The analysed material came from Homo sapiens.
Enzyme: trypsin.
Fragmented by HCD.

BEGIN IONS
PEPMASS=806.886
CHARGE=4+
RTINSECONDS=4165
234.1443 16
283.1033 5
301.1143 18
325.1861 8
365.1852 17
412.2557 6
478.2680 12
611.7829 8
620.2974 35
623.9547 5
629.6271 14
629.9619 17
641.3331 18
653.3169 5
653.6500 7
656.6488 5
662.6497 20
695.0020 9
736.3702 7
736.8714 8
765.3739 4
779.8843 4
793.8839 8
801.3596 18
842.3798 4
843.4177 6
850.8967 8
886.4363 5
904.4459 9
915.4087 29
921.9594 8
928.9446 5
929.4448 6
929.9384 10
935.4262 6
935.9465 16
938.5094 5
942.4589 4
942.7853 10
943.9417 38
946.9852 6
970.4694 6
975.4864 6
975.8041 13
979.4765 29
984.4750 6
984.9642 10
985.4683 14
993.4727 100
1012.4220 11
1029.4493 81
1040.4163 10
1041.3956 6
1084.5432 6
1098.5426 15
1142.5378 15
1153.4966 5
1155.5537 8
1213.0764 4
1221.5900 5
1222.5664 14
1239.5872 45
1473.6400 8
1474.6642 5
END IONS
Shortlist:
* DGQVDARFFGQHDRAWVPINNC[Carbamidomethyl]YLMSK	99%
Modifications: carbamidomethylation on C22
Molecular formula: C142H210N42O41S2
Monoisotopic mass: 3223.5080 Da
Matched intensity: 75%
Bond coverage: 14 of 26
Residues whose order the peaks leave open: D1-Q3, D5-D13, R14-A15, S26-K27
Fragment matches: 234.1443 y2; 283.1033 b3-H2O; 301.1143 b3; 325.1861 internal-PIN; 365.1852 y3; 478.2680 y4; 611.7829 y10-NH3^2+; 620.2974 y10^2+; 629.6271 b16^3+; 629.9619 b16^3+ isotope; 641.3331 y5; 662.6497 b17^3+; 695.0020 b18^3+; 801.3596 y6; 842.3798 b15-NH3^2+; 850.8967 b15^2+; 915.4087 y7; 935.4262 b16-NH3^2+; 942.4589 y23^3+; 942.7853 y23^3+ isotope; 943.9417 b16^2+; 975.4864 y24^3+; 984.4750 b17-H2O^2+; 984.9642 b17-NH3^2+; 985.4683 b17-NH3^2+ isotope; 993.4727 b17^2+; 1012.4220 y8-NH3; 1029.4493 y8; 1098.5426 b19^2+; 1142.5378 y9; 1155.5537 b20^2+; 1221.5900 y10-H2O; 1222.5664 y10-NH3; 1239.5872 y10; 1473.6400 b13